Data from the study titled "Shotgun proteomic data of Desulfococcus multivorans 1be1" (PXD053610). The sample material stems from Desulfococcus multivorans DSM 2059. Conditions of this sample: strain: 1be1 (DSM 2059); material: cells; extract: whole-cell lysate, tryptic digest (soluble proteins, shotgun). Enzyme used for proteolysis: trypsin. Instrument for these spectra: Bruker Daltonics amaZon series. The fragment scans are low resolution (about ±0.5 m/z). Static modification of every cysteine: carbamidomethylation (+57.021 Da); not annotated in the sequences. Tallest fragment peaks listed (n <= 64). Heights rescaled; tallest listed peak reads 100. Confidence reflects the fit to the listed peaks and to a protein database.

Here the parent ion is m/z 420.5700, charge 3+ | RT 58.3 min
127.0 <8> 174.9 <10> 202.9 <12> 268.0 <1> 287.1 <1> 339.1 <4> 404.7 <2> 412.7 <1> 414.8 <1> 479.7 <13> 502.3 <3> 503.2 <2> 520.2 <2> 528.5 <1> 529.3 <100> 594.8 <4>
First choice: SDVLRDALSKR
Assignment confidence: 0.99
Mods: none
Share of listed intensity explained: 83%
Bond coverage: 1 of 10
Observed mass: 1258.688 Da
Peak assignments:
mz,ion
174.9,y1 or a2
202.9,b2
479.7,y8 2+ or b9 2+
520.2,y9-H2O 2+
529.3,y9 2+